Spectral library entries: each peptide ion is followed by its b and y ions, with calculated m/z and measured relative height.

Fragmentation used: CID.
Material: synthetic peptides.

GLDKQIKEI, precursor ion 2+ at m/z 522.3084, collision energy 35
171.113 4 b2
261.145 4 y2
271.650 1 b5++
286.140 4 b3
328.192 1 b6++
379.742 9 y6++
389.239 14 y3
392.240 5 b7++
414.235 5 b4
437.256 13 y7++
456.761 100 b8++
493.798 3 y8++
502.324 6 y4
542.293 8 b5
630.382 6 y5
655.377 39 b6
758.477 5 y6
783.472 25 b7
873.504 8 y7
912.515 3 b8
986.588 1 y8

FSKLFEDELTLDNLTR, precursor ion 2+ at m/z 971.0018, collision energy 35
276.167 1 y2
363.203 6 b3
389.251 3 y3
473.272 1 y8++
476.287 20 b4
503.294 40 y4
555.279 1 b9++
595.307 3 y10++
618.321 33 y5
623.355 14 b5
659.828 1 y11++
662.345 1 b11++
731.405 34 y6
733.362 1 y12++
752.398 17 b6
789.904 1 y13++
832.452 68 y7
833.422 10 b14++
853.952 53 y14++
867.425 31 b7
883.946 1 b15++
897.468 12 y15++
945.536 41 y8
996.467 11 b8
1074.579 54 y9
1109.551 34 b9
1189.606 65 y10
1210.599 17 b10
1318.649 65 y11
1323.683 19 b11
1438.710 33 b12
1465.717 100 y12
1552.753 3 b13
1578.801 42 y13
1665.837 7 b14
1706.896 1 y14
1766.885 5 b15
1793.928 1 y15

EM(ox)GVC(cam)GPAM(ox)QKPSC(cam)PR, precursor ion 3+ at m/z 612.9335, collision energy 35
260.121 1 y4++
272.172 1 y2
277.085 1 b2
308.647 1 y5++
334.107 1 b3
372.695 1 y6++
432.202 4 y3
433.175 2 b4
436.724 2 y7++
510.242 7 y8++
519.234 1 y4
545.760 1 y9++
593.206 2 b5
594.287 14 y10++
616.287 2 y5
622.797 54 y11++
650.227 1 b6
702.813 100 y12++
703.299 100 b13++
744.382 1 y6
747.280 1 b7
752.347 2 y13++
780.858 20 y14++
783.314 1 b14++
818.317 1 b8
831.841 1 b15++
872.441 1 y7
965.353 1 b9
1019.476 1 y8
1090.513 1 y9
1093.411 1 b10

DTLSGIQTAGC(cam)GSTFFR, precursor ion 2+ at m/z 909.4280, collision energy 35
322.187 9 y2
330.166 1 b3
417.198 4 b4
466.208 1 y8++
469.256 13 y3
474.219 4 b5
552.251 2 y10++
570.303 24 y4
587.304 20 b6
616.280 3 y11++
657.336 10 y5
672.822 2 y12++
701.333 3 y13++
714.357 33 y6
715.362 23 b7
744.849 11 y14++
801.391 20 y15++
816.410 16 b8
874.388 24 y7
887.447 33 b9
931.409 100 y8
944.468 6 b10
1002.446 43 y9
1103.494 51 y10
1104.499 43 b11
1161.521 4 b12
1231.552 60 y11
1248.552 7 b13
1344.636 5 y12
1349.600 4 b14
1401.658 11 y13
1488.690 4 y14
1496.669 4 b15
1601.774 1 y15
1643.737 4 b16
1702.822 1 y16

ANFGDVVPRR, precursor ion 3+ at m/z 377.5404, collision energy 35
166.114 1 y2++
175.119 1 y1
186.087 18 b2
214.640 2 y3++
264.174 8 y4++
313.708 19 y5++
331.220 1 y2
333.156 9 b3
371.222 31 y6++
390.177 1 b4
399.733 49 y7++
428.273 2 y3
473.267 100 y8++
505.204 1 b5
527.341 5 y4
530.288 7 y9++
604.273 1 b6
626.410 1 y5
703.341 1 b7
741.437 1 y6

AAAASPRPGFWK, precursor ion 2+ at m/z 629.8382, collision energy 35
214.119 12 b3
285.156 7 b4
313.174 3 b7++
333.192 12 y2
361.701 1 b8++
372.188 11 b5
390.212 2 b9++
444.248 10 y7++
469.241 2 b6
480.261 8 y3
487.764 28 y8++
523.283 38 y9++
537.282 5 y4
556.785 5 b11++
558.801 82 y10++
594.320 25 y11++
625.342 5 b7
634.335 4 y5
722.394 2 b8
779.416 3 b9
790.436 3 y6
887.489 100 y7
926.484 32 b10
974.521 54 y8
1045.558 19 y9
1112.564 31 b11
1116.595 10 y10
1187.632 1 y11